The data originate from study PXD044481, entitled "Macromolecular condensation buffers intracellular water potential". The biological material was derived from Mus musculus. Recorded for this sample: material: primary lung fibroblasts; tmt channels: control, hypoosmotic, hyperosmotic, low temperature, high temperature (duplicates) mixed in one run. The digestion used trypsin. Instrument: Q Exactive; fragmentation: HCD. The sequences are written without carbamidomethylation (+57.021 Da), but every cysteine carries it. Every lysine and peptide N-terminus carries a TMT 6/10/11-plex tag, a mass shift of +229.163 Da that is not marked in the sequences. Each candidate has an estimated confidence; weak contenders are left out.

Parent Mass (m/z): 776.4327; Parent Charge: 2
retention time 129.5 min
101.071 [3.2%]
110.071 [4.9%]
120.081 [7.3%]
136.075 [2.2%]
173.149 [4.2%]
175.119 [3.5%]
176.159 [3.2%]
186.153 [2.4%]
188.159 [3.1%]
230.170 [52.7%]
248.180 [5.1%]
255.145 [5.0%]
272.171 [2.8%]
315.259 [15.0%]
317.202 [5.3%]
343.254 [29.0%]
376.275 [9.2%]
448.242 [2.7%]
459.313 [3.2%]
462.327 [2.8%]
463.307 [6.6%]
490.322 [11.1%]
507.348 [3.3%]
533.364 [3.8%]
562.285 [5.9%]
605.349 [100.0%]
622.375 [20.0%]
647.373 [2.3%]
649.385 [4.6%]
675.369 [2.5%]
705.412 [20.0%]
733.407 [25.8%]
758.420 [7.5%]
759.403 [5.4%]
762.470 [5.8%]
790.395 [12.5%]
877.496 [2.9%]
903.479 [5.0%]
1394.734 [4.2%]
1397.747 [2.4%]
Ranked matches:
1. SMNIDLWSK [99%]
Chemical formula: C64[13C]8H116N14[15N]2O19S
Calculated monoisotopic mass: 1550.8532 Da
Protein match: Leucine-rich PPR motif-containing protein, mitochondrial (Lrpprc, Q6PB66)
Position in protein: 550-558
Species: Mus musculus
Residues the ladder does not order: none
Matched peaks:
  230.170 intact tag
  790.395 b5
  376.275 y1
  463.307 y2
  562.285 b3
  762.470 y4
  317.202 b1
  903.479 b6
  649.385 y3
  877.496 y5
  448.242 b2
  675.369 b4
  647.373 a4